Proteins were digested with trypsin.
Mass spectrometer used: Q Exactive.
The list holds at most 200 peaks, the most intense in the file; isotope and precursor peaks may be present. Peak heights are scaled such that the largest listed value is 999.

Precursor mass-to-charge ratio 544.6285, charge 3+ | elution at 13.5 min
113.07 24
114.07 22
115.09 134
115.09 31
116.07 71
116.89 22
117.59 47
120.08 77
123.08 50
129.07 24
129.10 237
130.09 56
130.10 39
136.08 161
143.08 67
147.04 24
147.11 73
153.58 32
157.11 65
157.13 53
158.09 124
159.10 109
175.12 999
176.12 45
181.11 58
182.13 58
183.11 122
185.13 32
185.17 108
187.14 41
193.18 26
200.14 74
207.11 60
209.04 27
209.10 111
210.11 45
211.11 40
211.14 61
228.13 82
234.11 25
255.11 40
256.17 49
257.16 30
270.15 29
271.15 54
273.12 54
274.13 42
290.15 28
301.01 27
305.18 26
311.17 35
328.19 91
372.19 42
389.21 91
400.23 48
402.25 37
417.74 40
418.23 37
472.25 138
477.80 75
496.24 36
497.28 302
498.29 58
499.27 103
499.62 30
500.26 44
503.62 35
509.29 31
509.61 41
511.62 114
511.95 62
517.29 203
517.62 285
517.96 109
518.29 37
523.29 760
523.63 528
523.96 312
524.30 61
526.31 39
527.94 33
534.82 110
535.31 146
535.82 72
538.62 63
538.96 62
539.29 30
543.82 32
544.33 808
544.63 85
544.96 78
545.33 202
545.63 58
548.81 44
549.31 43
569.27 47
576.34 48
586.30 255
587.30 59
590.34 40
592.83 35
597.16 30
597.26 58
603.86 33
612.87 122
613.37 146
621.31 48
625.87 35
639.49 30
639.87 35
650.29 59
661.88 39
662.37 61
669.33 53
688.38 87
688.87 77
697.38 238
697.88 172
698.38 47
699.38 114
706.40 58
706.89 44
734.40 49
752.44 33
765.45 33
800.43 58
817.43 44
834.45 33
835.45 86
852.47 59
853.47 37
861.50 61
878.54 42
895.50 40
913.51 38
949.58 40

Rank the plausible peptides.
* QVRDRLTINM[Oxidation]VDR [0.99]

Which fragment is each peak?
y1-H2O 157.11; y1-NH3 158.09; y1 175.12; y1+i 176.12; a2 200.14; b2 228.13; y2-NH3 273.12; y2 290.15; b5^2 328.19; y3-NH3 372.19; y3 389.21; y4-CH4SO 472.25; b4 499.27; parent-CH4SO^3 523.29; parent-CH4SO^3+i 523.63; parent-CH4SO^3+2i 523.96; parent-CH4SO^3+3i 524.30; parent-H2O^3 538.62; parent-H2O^3+i 538.96; parent-H2O^3+2i 539.29; parent^3 544.63; parent^3+i 544.96; b9^2 548.81; b9^2+i 549.31; y5-CH4SO 586.30; y5-CH4SO+i 587.30; y5 650.29; y6-CH4SO 699.38; y7-CH4SO 800.43; b7-NH3 852.47; b7-NH3+i 853.47; y8-CH4SO 913.51